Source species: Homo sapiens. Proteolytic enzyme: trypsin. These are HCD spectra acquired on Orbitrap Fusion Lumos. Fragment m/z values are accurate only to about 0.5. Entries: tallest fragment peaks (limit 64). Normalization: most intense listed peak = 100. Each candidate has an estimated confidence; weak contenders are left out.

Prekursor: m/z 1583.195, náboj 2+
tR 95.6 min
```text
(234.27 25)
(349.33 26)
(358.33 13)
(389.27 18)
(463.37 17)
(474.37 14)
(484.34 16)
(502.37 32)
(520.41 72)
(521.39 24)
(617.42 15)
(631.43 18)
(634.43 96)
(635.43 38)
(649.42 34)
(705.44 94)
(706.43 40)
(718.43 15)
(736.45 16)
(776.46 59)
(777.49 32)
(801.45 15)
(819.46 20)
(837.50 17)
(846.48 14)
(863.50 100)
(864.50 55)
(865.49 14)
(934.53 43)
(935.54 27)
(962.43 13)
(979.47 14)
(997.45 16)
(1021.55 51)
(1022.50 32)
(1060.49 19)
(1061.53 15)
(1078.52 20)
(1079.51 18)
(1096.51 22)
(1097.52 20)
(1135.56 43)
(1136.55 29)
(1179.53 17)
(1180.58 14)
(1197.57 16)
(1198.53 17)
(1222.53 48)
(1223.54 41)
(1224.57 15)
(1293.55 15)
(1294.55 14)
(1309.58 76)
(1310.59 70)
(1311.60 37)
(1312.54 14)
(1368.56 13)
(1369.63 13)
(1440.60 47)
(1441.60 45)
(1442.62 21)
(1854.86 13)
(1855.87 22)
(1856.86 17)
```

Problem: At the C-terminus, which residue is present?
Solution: The residue is lysine (K).

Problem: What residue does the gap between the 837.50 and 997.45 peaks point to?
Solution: The gap is 159.95, which matches cysteine (C) with carbamidomethylation, residue mass 160.03.

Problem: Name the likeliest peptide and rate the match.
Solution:
- GSDELFSTC[+57.0215]VTNGPFIMSSNSASAANGNDSK | 99%

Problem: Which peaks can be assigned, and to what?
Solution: y(2)+ at 234.27, y(3)+ at 349.33, b(4)+ at 389.27, y(4)+ at 463.37, a(5)+ at 474.37, b(5)-H2O+ at 484.34, b(5)+ at 502.37, y(5)+ at 520.41, y(5)+ iso1 at 521.39, y(6)-NH3+ at 617.42, b(6)-H2O+ at 631.43, y(6)+ at 634.43, y(6)+ iso1 at 635.43, b(6)+ at 649.42, y(7)+ at 705.44, y(7)+ iso1 at 706.43, b(7)-H2O+ at 718.43, b(7)+ at 736.45, y(8)+ at 776.46, y(8)+ iso1 at 777.49, b(8)-H2O+ at 819.46, b(8)+ at 837.50, y(9)-NH3+ at 846.48, y(9)+ at 863.50, y(9)+ iso1 at 864.50, y(10)+ at 934.53, y(10)+ iso1 at 935.54, b(9)-H2O+ at 979.47, b(9)+ at 997.45, y(11)+ at 1021.55, y(11)+ iso1 at 1022.50, b(10)-H2O+ at 1078.52, b(10)+ at 1096.51, y(12)+ at 1135.56, y(12)+ iso1 at 1136.55, b(11)-H2O+ at 1179.53, b(11)-H2O+ iso1 at 1180.58, b(11)+ at 1197.57, y(13)+ at 1222.53, y(13)+ iso1 at 1223.54, b(12)-H2O+ at 1293.55, y(14)+ at 1309.58, y(14)+ iso1 at 1310.59, b(13)+ at 1368.56, b(13)+ iso1 at 1369.63, y(15)+ at 1440.60, y(15)+ iso1 at 1441.60, y(19)+ at 1854.86

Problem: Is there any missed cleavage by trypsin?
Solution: No.

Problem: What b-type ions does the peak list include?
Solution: b4, b5, b6, b7, b8, b9, b10, b11 and b13.

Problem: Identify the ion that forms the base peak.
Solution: Peak m/z 863.50 -> y(9)+: the last 9 residues (SAANGNDSK), charge 1+.

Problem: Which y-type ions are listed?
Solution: y2, y3, y4, y5, y6, y7, y8, y9, y10, y11, y12, y13, y14, y15 and y19.